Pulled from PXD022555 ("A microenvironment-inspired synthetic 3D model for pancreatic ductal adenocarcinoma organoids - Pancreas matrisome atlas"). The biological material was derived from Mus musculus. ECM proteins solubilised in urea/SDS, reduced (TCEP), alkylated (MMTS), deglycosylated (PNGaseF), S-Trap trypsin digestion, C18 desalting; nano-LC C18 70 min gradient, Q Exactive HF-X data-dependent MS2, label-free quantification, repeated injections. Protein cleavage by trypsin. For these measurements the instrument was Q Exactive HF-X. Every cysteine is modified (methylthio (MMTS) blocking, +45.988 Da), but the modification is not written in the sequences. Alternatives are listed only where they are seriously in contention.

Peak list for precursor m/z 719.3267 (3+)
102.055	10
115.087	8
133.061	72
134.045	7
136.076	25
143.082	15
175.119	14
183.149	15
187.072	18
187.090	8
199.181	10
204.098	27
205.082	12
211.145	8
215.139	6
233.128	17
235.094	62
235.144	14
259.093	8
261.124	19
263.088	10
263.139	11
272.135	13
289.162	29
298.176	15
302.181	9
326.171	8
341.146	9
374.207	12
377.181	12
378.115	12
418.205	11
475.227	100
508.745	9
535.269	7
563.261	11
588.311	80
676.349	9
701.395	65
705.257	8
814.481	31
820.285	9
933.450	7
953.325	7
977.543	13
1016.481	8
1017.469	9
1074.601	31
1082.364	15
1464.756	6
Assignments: {"175.12": "y_1 +R", "289.16": "y_2 +N", "418.21": "y_3 +E", "475.23": "y_4 +G", "588.31": "y_5 +I", "701.40": "y_6 +L", "814.48": "y_7 +L", "977.54": "y_8 +Y", "1074.60": "y_9 +P", "263.09": "b_2 +CI", "378.12": "b_3 +D", "953.33": "b_8", "1082.36": "b_9 +E", "272.14": "y_2-NH3", "235.09": "a_2", "183.15": "internal PI-CO", "187.07": "internal GE", "211.15": "internal PI", "233.13": "internal PY-CO", "259.09": "internal EE", "261.12": "internal PY", "298.18": "internal PIS", "326.17": "internal IDP", "374.21": "internal PYL", "705.26": "internal PISCEE", "102.06": "E immonium", "136.08": "Y immonium"}
Putative peptide: CIDPISCEEPYLLIGENR
Assignment confidence: 99%
Mods: only the fixed ones | Formula: C91H146N22O30S4 | Calculated monoisotopic mass: 2154.9458 Da | Precursor error: +5.8 ppm | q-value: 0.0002 | Source protein: Fibulin-5 (Fbln5, Q9WVH9) | Protein positions: 314-331 | Organism: Mus musculus | Order taken from the database: C1-I2, P4-E8